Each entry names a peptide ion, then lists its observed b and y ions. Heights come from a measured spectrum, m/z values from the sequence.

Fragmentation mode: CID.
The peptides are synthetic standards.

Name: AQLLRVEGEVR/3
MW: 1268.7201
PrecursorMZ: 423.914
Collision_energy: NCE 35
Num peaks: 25
137.60 1 y2(2+)
175.12 1 y1
200.10 19 b2
202.12 1 y3(2+)
274.19 5 y2
291.69 2 b5(2+)
295.15 1 y5(2+)
313.19 7 b3
341.22 1 b6(2+)
344.68 1 y6(2+)
403.23 3 y3
405.75 11 b7(2+)
422.74 1 y7(2+)
460.25 6 y4
479.28 37 y8(2+)
498.78 1 b9(2+)
535.82 100 y9(2+)
548.31 1 b10(2+)
582.37 1 b5
589.29 2 y5
599.85 3 y10(2+)
681.44 1 b6
688.36 1 y6
810.48 1 b7
867.50 1 b8

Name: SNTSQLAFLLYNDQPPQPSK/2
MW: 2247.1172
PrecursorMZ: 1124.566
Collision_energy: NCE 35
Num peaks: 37
331.20 11 y3
390.16 1 b4
459.26 1 y4
518.22 1 b5
556.31 6 y5
587.28 1 y10(2+)
631.30 3 b6
643.82 1 y11(2+)
653.36 100 y6
700.36 1 y12(2+)
702.34 4 b7
773.90 1 y13(2+)
781.42 8 y7
809.42 1 y14(2+)
849.41 7 b8
896.45 11 y8
929.99 1 y16(2+)
962.49 16 b9
1010.49 35 y9
1024.03 2 y18(2+)
1075.58 26 b10
1081.05 1 y19(2+)
1173.55 54 y10
1238.64 17 b11
1286.64 46 y11
1352.68 6 b12
1399.72 26 y12
1467.71 10 b13
1546.79 21 y13
1595.77 67 b14
1617.83 11 y14
1692.82 3 b15
1730.91 4 y15
1789.88 1 b16
1858.97 1 y16
1917.93 39 b17
1946.00 1 y17

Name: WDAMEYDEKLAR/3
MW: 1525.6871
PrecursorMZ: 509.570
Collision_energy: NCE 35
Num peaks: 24
175.12 2 y1
180.12 1 y3(2+)
244.17 2 y4(2+)
246.16 2 y2
302.11 7 b2
308.69 18 y5(2+)
359.24 4 y3
366.21 2 y6(2+)
373.15 2 b3
447.74 7 y7(2+)
487.34 7 y4
504.19 100 b4
512.26 3 y8(2+)
577.78 10 y9(2+)
613.30 40 y10(2+)
616.38 3 y5
633.23 2 b5
670.81 18 y11(2+)
731.40 1 y6
796.30 1 b6
894.47 9 y7
911.32 1 b7
1023.51 2 y8
1040.37 1 b8

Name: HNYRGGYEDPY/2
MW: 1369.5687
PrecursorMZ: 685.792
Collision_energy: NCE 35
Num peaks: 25
252.11 5 b2
279.13 54 y2
343.16 1 b6(2+)
394.16 6 y3
415.17 1 b3
424.69 2 b7(2+)
478.71 1 y8(2+)
489.21 3 b8(2+)
523.20 1 y4
546.73 85 b9(2+)
560.24 1 y9(2+)
571.27 3 b4
595.25 19 b10(2+)
617.26 1 y10(2+)
628.30 2 b5
686.27 1 y5
743.29 1 y6
800.31 1 y7
848.38 3 b7
956.41 3 y8
977.42 13 b8
1092.45 100 b9
1119.47 10 y9
1189.50 1 b10
1233.52 10 y10

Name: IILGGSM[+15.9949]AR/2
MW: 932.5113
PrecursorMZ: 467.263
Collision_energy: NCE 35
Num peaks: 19
175.12 1 y1
227.18 39 b2
246.16 1 y2
269.13 1 y5(2+)
297.64 1 y6(2+)
340.26 11 b3
354.18 30 y7(2+)
393.19 1 y3
397.28 4 b4
410.72 2 y8(2+)
454.30 2 b5
480.22 2 y4
537.24 9 y5
541.33 1 b6
594.27 33 y6
688.37 1 b7
707.35 100 y7
759.41 1 b8
820.43 1 y8

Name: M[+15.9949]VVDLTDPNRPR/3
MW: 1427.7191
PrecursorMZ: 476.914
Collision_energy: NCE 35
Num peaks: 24
175.12 1 y1
214.64 1 y3(2+)
247.11 7 b2
271.66 1 y4(2+)
272.17 1 y2
320.19 35 y5(2+)
346.18 7 b3
377.70 4 y6(2+)
428.23 8 y7(2+)
428.27 8 y3
461.21 3 b4
484.77 13 y8(2+)
542.28 25 y9(2+)
542.32 25 y4
574.29 2 b5
579.28 1 b10(2+)
591.81 100 y10(2+)
627.81 1 b11(2+)
639.37 2 y5
641.35 7 y11(2+)
675.34 1 b6
754.40 1 y6
790.37 3 b7
855.44 1 y7

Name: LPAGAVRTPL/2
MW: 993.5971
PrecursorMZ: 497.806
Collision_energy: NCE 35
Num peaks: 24
211.14 6 b2
229.15 5 y2
282.18 4 b3
293.19 1 y5(2+)
328.71 1 y6(2+)
330.20 2 y3
333.21 1 b7(2+)
339.20 2 b4
357.22 1 y7(2+)
383.73 1 b8(2+)
392.74 4 y8(2+)
410.24 6 b5
432.26 4 b9(2+)
441.26 100 y9(2+)
486.30 8 y4
509.31 2 b6
585.37 13 y5
656.41 4 y6
665.41 2 b7
713.43 19 y7
766.46 6 b8
784.47 26 y8
863.51 1 b9
881.52 3 y9

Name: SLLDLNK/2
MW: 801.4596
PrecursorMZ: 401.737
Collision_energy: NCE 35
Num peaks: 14
147.11 1 y1
201.12 35 b2
245.14 1 y4(2+)
261.16 1 y2
301.68 1 y5(2+)
314.21 6 b3
358.22 1 y6(2+)
374.24 2 y3
429.23 2 b4
489.27 14 y4
542.32 1 b5
602.35 100 y5
656.36 1 b6
715.43 1 y6

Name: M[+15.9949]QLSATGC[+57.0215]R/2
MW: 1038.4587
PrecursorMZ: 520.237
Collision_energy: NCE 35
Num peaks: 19
175.12 2 y1
247.11 1 y4(2+)
276.10 38 b2
326.15 1 y6(2+)
335.15 3 y2
382.69 1 y7(2+)
389.19 45 b3
392.17 19 y3
446.72 2 y8(2+)
476.22 10 b4
493.22 33 y4
547.25 3 b5
564.26 25 y5
648.30 4 b6
651.29 100 y6
705.32 1 b7
764.37 68 y7
865.35 1 b8
892.43 4 y8

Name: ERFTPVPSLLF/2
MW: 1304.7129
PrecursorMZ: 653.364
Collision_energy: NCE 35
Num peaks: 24
279.17 6 y2
286.15 1 b2
316.16 1 b5(2+)
365.70 1 b6(2+)
392.25 1 y3
414.22 1 b7(2+)
433.22 1 b3
457.74 1 b8(2+)
479.29 1 y4
514.28 24 b9(2+)
534.27 6 b4
570.82 100 b10(2+)
576.34 44 y5
588.84 1 y10(2+)
631.32 1 b5
675.41 1 y6
730.39 46 b6
772.46 5 y7
827.44 1 b7
873.51 1 y8
914.47 2 b8
1020.58 1 y9
1027.56 18 b9
1140.64 4 b10

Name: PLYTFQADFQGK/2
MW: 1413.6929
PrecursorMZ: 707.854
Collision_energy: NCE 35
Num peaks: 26
204.13 2 y2
211.14 11 b2
332.19 5 y3
333.17 2 y6(2+)
374.21 18 b3
397.20 1 y7(2+)
470.73 1 y8(2+)
475.26 15 b4
479.26 29 y4
521.25 1 y9(2+)
594.29 34 y5
602.79 10 y10(2+)
622.32 16 b5
659.33 3 y11(2+)
665.33 47 y6
750.38 19 b6
793.38 49 y7
821.42 13 b7
936.45 28 b8
940.45 65 y8
1041.50 80 y9
1083.51 10 b9
1204.56 100 y10
1211.57 12 b10
1268.59 4 b11
1317.65 7 y11

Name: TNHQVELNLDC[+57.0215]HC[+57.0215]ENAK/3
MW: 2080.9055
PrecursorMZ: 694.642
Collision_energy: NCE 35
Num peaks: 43
216.10 5 b2
218.15 1 y2
231.12 1 y4(2+)
241.11 1 b4(2+)
311.14 2 y5(2+)
332.19 11 y3
353.16 12 b3
355.17 7 b6(2+)
379.67 5 y6(2+)
411.71 6 b7(2+)
459.68 72 y7(2+)
461.24 14 y4
481.22 20 b4
517.19 23 y8(2+)
525.27 8 b9(2+)
573.74 31 y9(2+)
580.28 23 b5
582.79 7 b10(2+)
621.27 39 y5
630.76 42 y10(2+)
662.80 43 b11(2+)
687.30 21 y11(2+)
709.33 19 b6
731.33 15 b12(2+)
751.82 44 y12(2+)
758.33 19 y6
801.36 100 y13(2+)
822.41 22 b7
865.39 93 y14(2+)
875.87 4 b14(2+)
918.36 22 y7
932.89 16 b15(2+)
933.91 84 y15(2+)
936.45 10 b8
968.41 25 b16(2+)
990.94 6 y16(2+)
1033.38 35 y8
1049.54 2 b9
1146.47 7 y9
1164.56 15 b10
1260.51 5 y10
1324.59 4 b11
1601.70 1 y13